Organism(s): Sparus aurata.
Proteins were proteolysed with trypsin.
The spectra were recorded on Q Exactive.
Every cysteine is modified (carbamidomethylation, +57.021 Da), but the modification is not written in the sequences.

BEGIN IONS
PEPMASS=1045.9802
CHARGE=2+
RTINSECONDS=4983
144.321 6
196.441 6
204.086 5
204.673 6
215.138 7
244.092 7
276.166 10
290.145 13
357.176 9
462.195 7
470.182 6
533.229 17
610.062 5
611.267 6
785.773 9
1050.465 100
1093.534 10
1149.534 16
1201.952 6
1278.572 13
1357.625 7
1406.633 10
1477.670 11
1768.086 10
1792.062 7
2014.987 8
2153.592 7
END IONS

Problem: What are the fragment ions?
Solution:
1050.465 y9
533.229 y5
1149.534 y10
1278.572 y11
290.145 y2
1477.670 y13
1406.633 y12
357.176 internal QEV
215.138 b2
462.195 y4
244.092 internal AGD

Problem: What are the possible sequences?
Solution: ITGNNNAQEVPCFLAGDDR
Reliability: 0.99